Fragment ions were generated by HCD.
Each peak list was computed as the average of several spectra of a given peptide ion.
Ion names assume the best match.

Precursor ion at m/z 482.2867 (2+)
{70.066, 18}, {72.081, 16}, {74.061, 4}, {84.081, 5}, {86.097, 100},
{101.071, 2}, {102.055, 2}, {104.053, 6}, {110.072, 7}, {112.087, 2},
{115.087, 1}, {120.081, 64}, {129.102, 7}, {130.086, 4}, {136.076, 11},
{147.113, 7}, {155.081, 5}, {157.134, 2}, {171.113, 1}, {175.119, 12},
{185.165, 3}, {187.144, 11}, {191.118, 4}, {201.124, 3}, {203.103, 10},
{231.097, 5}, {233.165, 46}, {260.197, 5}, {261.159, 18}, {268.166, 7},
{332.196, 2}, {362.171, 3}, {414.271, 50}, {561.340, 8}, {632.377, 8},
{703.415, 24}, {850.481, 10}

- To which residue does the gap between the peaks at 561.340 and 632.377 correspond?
  Here the gap is 71.037, a match for alanine (A) with its residue mass of 71.037.

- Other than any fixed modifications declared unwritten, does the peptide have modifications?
  No, none to report.

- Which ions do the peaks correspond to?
  y(1) +K 147.113 | y(2) +L 260.197 | y(4) +PG 414.271 | y(5) +F 561.340 | y(6) +A 632.377 | y(7) +A 703.415 | y(8) +F 850.481 | b(2) +IF 261.159 | b(3) +A 332.196 | y(1)-H2O 129.102 | y(1)-NH3 130.086 | a(2) 233.165 | int PG 155.081 | int GL 171.113 | int PGL 268.166 | immonium P 70.066 | immonium K-NH3 84.081 | immonium L/I 86.097 | immonium F 120.081

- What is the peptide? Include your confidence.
  - IFAAFPGLK | very strong

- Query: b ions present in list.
  b2 and b3.